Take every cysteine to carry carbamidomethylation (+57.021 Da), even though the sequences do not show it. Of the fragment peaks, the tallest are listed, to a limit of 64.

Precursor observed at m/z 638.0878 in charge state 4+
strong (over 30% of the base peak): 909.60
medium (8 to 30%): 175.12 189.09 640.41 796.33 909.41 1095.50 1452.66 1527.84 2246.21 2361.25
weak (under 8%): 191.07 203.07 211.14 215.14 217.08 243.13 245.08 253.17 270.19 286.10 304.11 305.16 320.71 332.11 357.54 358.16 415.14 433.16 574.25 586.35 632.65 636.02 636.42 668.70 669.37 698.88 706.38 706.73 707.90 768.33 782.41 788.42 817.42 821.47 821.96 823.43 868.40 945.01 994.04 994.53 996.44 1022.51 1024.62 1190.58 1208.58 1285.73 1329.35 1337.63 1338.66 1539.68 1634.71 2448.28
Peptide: TSDELVEIINQNFDLRPGVIVR with a sodium ion in place of a proton (+21.982 Da) (unlocalised) - high, 90%
Assignments:
| m/z | ion |
|---|---|
| 909.60 | y8 |
| 640.41 | y6 |
| 2361.25 | y20 |
| 175.12 | y1 |
| 796.33 | b7 |
| 1527.84 | y13 |
| 189.09 | b2 |
| 2246.21 | y19 |
| 909.41 | b8 |
| 286.10 | b3-H2O |
| 245.08 | internal-DE |
| 2448.28 | y21 |
| 332.11 | internal-SDE |
| 1285.73 | y11 |
| 304.11 | b3 |
| 1022.51 | b9 |
| 1024.62 | y9 |
| 433.16 | b4 |
| 203.07 | internal-SD |
| 358.16 | internal-DEL |
| 586.35 | y10^2 |
| 217.08 | internal-DE-CO |
| 215.14 | internal-EL-CO |
| 415.14 | b4-H2O |
| 994.04 | y17-NH3^2 |
| 243.13 | internal-EL |
| 270.19 | internal-LR |
| 668.70 | y17^3 |
| 320.71 | y6^2 |
| 698.88 | y12-NH3^2 |

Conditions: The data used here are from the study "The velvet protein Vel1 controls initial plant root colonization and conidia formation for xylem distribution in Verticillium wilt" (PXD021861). The sample was taken from Verticillium dahliae JR2. The sample: strain: JR2; material: mycelium; medium: potato dextrose medium; time: 72 h growth; extract: GFP-Trap affinity pull-down. The peptides result from digestion with trypsin. The instrument used was Q Exactive HF. Fragment peaks have been charge-reduced to 1+ wherever their charge could be determined.